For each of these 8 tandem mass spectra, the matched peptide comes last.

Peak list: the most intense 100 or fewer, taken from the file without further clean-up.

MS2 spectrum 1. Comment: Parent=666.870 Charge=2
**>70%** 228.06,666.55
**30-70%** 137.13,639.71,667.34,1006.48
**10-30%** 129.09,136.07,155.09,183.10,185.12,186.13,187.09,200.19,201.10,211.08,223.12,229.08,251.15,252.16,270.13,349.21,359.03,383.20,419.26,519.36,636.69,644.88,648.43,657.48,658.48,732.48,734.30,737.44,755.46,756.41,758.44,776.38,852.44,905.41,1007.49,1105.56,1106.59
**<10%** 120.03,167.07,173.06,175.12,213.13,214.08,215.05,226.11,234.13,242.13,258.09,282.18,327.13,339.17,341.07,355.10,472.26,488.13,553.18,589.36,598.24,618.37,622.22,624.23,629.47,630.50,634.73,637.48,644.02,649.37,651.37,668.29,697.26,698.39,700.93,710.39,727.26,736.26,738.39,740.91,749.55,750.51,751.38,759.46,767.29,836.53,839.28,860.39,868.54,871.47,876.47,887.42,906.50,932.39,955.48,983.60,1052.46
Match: LNVTEQEK(+8.01)IDK(+8.01) (near certain)
Modified residues: a heavy SILAC label on K8 and a heavy SILAC label on K11
Cleavages seen: 9 of 10
Order not shown by the fragments: L1-N2
Assigned peaks: 155.09 = y1 | 270.13 = y2 | 383.20 = y3 | 519.36 = y4 | 648.43 = y5 | 776.38 = y6 | 905.41 = y7 | 1006.48 = y8 | 1105.56 = y9 | 228.06 = b2 | 327.13 = b3 | 137.13 = y1-H2O | 758.44 = y6-H2O | 887.42 = y7-H2O | 211.08 = b2-NH3 | 200.19 = a2 | 906.50 = y7 13C | 1007.49 = y8 13C | 1106.59 = y9 13C

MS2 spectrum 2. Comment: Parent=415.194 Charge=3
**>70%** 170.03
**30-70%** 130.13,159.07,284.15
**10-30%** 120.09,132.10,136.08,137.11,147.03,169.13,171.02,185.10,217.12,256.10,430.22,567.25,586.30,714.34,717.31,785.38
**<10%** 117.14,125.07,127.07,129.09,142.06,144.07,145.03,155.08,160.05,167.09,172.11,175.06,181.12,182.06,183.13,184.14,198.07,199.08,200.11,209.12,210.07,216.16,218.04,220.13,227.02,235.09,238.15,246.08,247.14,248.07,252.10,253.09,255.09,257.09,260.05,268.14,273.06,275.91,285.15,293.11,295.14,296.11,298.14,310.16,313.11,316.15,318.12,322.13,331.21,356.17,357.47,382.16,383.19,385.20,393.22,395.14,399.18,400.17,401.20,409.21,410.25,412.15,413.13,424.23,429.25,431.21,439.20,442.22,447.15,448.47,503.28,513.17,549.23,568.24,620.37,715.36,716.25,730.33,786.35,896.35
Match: WGSQAFHNMR(+10.01) (near certain)
Modified residues: a heavy SILAC label on R10
Cleavages seen: 7 of 9
Order not shown by the fragments: W1-S3
Assigned peaks: 185.10 = y1 | 316.15 = y2 | 430.22 = y3 | 567.25 = y4 | 284.15 = y4++ | 714.34 = y5 | 785.38 = y6 | 393.22 = y6++ | 331.21 = b3 | 313.11 = b3-H2O | 120.09 = imm F | 159.07 = imm W | 568.24 = y4 13C | 715.36 = y5 13C | 786.35 = y6 13C

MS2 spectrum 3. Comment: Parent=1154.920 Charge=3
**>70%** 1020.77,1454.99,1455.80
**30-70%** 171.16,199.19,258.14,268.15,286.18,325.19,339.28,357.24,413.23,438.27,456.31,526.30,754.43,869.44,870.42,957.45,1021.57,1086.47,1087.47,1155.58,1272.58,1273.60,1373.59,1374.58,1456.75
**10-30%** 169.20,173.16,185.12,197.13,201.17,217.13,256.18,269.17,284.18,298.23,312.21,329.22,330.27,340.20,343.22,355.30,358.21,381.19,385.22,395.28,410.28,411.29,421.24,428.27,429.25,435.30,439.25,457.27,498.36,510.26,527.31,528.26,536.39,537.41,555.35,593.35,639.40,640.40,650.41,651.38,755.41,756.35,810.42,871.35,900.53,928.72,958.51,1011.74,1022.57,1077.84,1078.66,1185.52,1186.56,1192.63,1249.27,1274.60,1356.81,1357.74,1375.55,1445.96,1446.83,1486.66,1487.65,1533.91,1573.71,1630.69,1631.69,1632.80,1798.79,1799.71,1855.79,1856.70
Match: VVSIGVPVSELLDDPSGPAGSLTSVEFC(+57.02)GGTHLR(+10.01) (near certain)
Modified residues: carbamidomethylation on C28 and a heavy SILAC label on R34
Cleavages seen: 23 of 33
Order not shown by the fragments: I4-G5, P7-V8, S9-D14, P15-S16, P18-A19
Assigned peaks: 185.12 = y1 | 298.23 = y2 | 435.30 = y3 | 536.39 = y4 | 593.35 = y5 | 650.41 = y6 | 810.42 = y7 | 957.45 = y8 | 1086.47 = y9 | 1185.52 = y10 | 1272.58 = y11 | 1373.59 = y12 | 1486.66 = y13 | 1573.71 = y14 | 1630.69 = y15 | 1798.79 = y17 | 1855.79 = y18 | 928.72 = y18++ | 1020.77 = y20++ | 1356.81 = y26++ | 1454.99 = y28++ | 199.19 = b2 | 286.18 = b3 | 456.31 = b5 | 555.35 = b6 | 268.15 = b3-H2O | 381.19 = b4-H2O | 438.27 = b5-H2O | 537.41 = b6-H2O | 171.16 = a2 | 258.14 = a3 | 428.27 = a5 | 439.25 = b5-H2O 13C | 457.27 = b5 13C | 651.38 = y6 13C | 958.51 = y8 13C | 1087.47 = y9 13C | 1186.56 = y10 13C | 1273.60 = y11 13C | 1374.58 = y12 13C | 1487.65 = y13 13C | 1631.69 = y15 13C | 1856.70 = y18 13C

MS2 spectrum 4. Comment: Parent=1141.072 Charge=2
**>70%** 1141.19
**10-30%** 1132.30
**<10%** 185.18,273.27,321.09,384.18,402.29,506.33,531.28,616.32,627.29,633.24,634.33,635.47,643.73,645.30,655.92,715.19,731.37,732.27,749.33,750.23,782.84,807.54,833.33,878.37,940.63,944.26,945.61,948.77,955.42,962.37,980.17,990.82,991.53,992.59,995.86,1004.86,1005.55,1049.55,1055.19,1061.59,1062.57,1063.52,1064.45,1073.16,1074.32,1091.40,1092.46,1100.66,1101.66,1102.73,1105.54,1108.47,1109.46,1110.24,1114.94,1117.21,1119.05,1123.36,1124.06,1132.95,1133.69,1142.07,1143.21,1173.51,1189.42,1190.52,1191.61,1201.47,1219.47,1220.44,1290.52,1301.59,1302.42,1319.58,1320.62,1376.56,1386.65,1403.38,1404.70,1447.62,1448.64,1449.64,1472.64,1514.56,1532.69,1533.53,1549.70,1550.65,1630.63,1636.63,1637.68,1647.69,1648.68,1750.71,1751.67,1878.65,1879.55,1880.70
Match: K(+8.01)K(+8.01)EENSTEEQALEDQNAK(+8.01)R(+10.01) (near certain)
Modified residues: a heavy SILAC label on K1, a heavy SILAC label on K2, a heavy SILAC label on K18 and a heavy SILAC label on R19
Cleavages seen: 17 of 18
Order not shown by the fragments: N16-A17
Assigned peaks: 185.18 = y1 | 321.09 = y2 | 506.33 = y4 | 634.33 = y5 | 749.33 = y6 | 878.37 = y7 | 991.53 = y8 | 1062.57 = y9 | 1190.52 = y10 | 1319.58 = y11 | 1448.64 = y12 | 1549.70 = y13 | 1636.63 = y14 | 1750.71 = y15 | 940.63 = y16++ | 1004.86 = y17++ | 1073.16 = y18++ | 273.27 = b2 | 402.29 = b3 | 531.28 = b4 | 645.30 = b5 | 833.33 = b7 | 962.37 = b8 | 1091.40 = b9 | 1219.47 = b10 | 1290.52 = b11 | 1532.69 = b13 | 1647.69 = b14 | 616.32 = y5-H2O | 731.37 = y6-H2O | 1173.51 = y10-NH3 | 1301.59 = y11-H2O | 384.18 = b3-H2O | 627.29 = b5-H2O | 715.19 = b6-NH3 | 1201.47 = b10-H2O | 1386.65 = b12-NH3 | 1630.63 = b14-NH3 | 1132.30 = parent-H2O++ | 1132.95 = parent-NH3++ | 635.47 = y5 13C | 750.23 = y6 13C | 992.59 = y8 13C | 1063.52 = y9 13C | 1092.46 = b9 13C | 1191.61 = y10 13C | 1220.44 = b10 13C | 1302.42 = y11-H2O 13C | 1320.62 = y11 13C | 1449.64 = y12 13C | 1533.53 = b13 13C | 1550.65 = y13 13C | 1637.68 = y14 13C | 1648.68 = b14 13C | 1751.67 = y15 13C

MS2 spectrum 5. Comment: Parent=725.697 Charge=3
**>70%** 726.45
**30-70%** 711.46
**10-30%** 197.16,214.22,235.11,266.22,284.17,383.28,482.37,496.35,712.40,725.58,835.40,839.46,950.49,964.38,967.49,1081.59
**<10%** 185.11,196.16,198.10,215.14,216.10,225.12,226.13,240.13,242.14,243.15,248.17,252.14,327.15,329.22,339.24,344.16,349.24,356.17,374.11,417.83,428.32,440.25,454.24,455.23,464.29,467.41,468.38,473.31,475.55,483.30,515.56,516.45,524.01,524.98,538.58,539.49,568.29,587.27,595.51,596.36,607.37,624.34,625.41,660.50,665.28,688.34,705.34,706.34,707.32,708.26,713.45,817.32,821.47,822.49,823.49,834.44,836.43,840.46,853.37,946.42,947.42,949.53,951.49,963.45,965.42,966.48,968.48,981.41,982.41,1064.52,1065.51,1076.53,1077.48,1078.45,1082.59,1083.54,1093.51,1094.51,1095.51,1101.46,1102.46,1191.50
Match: QLDDK(+8.01)DEEINQQSQLVEK(+8.01) (near certain)
Modified residues: a heavy SILAC label on K5 and a heavy SILAC label on K18
Cleavages seen: 9 of 17
Order not shown by the fragments: Q1-L2, D3-E8, N10-Q11, E17-K18
Assigned peaks: 284.17 = y2 | 383.28 = y3 | 496.35 = y4 | 624.34 = y5 | 711.46 = y6 | 839.46 = y7 | 1081.59 = y9 | 242.14 = b2 | 981.41 = b8 | 1094.51 = b9 | 946.42 = b16++ | 266.22 = y2-H2O | 821.47 = y7-H2O | 822.49 = y7-NH3 | 949.53 = y8-H2O | 950.49 = y8-NH3 | 225.12 = b2-NH3 | 454.24 = b4-H2O | 705.34 = b6-H2O | 706.34 = b6-NH3 | 835.40 = b7-NH3 | 963.45 = b8-H2O | 964.38 = b8-NH3 | 1076.53 = b9-H2O | 214.22 = a2 | 329.22 = a3 | 967.49 = y8 or y16++ | 707.32 = b6-NH3 13C | 712.40 = y6 13C | 823.49 = y7-NH3 13C | 836.43 = b7-NH3 13C | 951.49 = y8-NH3 13C | 965.42 = b8-NH3 13C | 982.41 = b8 13C | 1082.59 = y9 13C | 1095.51 = b9 13C

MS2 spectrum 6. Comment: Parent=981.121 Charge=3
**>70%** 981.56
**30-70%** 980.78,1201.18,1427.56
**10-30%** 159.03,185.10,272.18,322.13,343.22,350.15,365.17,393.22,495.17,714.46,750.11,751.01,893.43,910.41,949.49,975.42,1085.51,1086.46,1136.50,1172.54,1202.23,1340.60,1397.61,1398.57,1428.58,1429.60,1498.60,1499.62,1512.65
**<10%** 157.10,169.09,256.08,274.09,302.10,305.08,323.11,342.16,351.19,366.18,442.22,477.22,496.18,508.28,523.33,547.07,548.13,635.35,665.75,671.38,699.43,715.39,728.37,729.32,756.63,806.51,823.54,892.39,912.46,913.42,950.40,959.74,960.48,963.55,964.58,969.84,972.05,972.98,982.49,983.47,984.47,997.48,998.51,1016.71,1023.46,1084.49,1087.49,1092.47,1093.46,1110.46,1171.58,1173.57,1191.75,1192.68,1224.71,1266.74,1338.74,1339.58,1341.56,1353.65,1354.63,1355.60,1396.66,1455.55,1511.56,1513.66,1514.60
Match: NDK(+8.01)ESEAQISWFAPEDHGYGTEVSTK(+8.01) (near certain)
Modified residues: a heavy SILAC label on K3 and a heavy SILAC label on K26
Cleavages seen: 15 of 25
Order not shown by the fragments: N1-E4, S5-Q8, E15-D16, G20-E22, T25-K26
Assigned peaks: 256.08 = y2 | 343.22 = y3 | 442.22 = y4 | 729.32 = y7 | 365.17 = y7++ | 892.39 = y8 | 949.49 = y9 | 1086.46 = y10 | 665.75 = y12++ | 1427.56 = y13 | 714.46 = y13++ | 1498.60 = y14 | 750.11 = y14++ | 823.54 = y15++ | 959.74 = y17++ | 495.17 = b4 | 910.41 = b8 | 1023.46 = b9 | 1110.46 = b10 | 806.51 = b14++ | 1092.47 = b10-H2O | 1016.71 = y18++ or b18-H2O++ | 975.42 = parent-H2O+++ | 159.03 = imm W | 950.40 = y9 13C | 1087.49 = y10 13C | 1428.58 = y13 13C | 1499.62 = y14 13C

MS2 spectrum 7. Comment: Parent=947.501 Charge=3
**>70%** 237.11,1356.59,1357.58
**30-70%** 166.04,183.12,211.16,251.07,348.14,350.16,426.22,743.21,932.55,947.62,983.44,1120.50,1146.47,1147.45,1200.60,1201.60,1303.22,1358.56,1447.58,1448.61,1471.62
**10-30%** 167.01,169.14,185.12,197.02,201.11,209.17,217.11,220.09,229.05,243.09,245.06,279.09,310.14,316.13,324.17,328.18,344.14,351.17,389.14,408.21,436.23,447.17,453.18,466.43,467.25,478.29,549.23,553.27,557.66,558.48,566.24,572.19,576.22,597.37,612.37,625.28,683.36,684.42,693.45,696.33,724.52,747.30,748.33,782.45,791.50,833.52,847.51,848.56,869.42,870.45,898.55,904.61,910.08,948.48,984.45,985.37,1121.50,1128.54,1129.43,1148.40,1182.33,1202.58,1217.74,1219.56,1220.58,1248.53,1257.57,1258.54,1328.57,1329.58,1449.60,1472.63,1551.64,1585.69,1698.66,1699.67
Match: VHLQFLGHPILNDPIYNSVAWGPSR(+10.01) (near certain)
Modified residues: a heavy SILAC label on R25
Cleavages seen: 17 of 24
Order not shown by the fragments: V1-H2, L6-H8, P9-I10, S18-V19, G22-S24
Assigned peaks: 185.12 = y1 | 426.22 = y4 | 612.37 = y5 | 683.36 = y6 | 869.42 = y8 | 983.44 = y9 | 1146.47 = y10 | 1356.59 = y12 | 1471.62 = y13 | 1585.69 = y14 | 1698.66 = y15 | 1182.33 = y21++ | 237.11 = b2 | 350.16 = b3 | 478.29 = b4 | 625.28 = b5 | 932.55 = b8 | 743.21 = b13++ | 791.50 = b14++ | 1328.57 = b24++ | 408.21 = y4-H2O | 1128.54 = y10-H2O | 1129.43 = y10-NH3 | 209.17 = a2 | 984.45 = y9 13C | 1147.45 = y10 13C | 1357.58 = y12 13C | 1472.63 = y13 13C | 1699.67 = y15 13C

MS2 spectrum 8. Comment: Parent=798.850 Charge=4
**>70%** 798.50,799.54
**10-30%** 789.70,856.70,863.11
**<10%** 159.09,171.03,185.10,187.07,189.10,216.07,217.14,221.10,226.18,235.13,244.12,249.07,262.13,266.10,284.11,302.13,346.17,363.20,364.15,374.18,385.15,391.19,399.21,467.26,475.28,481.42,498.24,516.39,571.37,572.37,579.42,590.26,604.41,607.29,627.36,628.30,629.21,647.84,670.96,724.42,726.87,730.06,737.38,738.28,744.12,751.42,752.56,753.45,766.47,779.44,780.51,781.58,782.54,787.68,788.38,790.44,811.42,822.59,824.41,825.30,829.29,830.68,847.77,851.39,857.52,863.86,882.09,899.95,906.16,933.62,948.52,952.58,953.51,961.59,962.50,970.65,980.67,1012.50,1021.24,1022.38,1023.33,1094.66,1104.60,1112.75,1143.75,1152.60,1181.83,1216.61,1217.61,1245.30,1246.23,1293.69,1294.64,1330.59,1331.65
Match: SEFNEPGEDFTEVHQNWNAHSSASEHAK(+8.01) (near certain)
Modified residues: a heavy SILAC label on K28
Cleavages seen: 15 of 27
Order not shown by the fragments: S1-E2, F3-E5, E8-D9, H14-A19, S22-A23, S24-E25, A27-K28
Assigned peaks: 226.18 = y2 | 363.20 = y3 | 579.42 = y5 | 737.38 = y7 | 824.41 = y8 | 481.42 = y9++ | 856.70 = y15++ | 571.37 = y15+++ | 906.16 = y16++ | 970.65 = y17++ | 1021.24 = y18++ | 1094.66 = y19++ | 1216.61 = y21++ | 1245.30 = y22++ | 830.68 = y22+++ | 1293.69 = y23++ | 863.11 = y23+++ | 217.14 = b2 | 607.29 = b5 | 790.44 = b20+++ | 475.28 = y4-NH3 | 590.26 = b5-NH3 | 189.10 = a2 | 159.09 = imm W | 825.30 = y8 13C

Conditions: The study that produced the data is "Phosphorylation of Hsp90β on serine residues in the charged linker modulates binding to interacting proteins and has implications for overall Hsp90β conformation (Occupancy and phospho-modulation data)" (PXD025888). Biological source: Homo sapiens. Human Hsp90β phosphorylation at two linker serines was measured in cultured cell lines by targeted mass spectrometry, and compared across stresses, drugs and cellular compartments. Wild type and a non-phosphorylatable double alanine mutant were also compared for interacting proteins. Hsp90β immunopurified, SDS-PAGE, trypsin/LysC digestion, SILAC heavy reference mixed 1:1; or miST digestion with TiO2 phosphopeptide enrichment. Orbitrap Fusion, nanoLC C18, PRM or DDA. MS used: Orbitrap Fusion. Fragment tolerance: 0.5 m/z.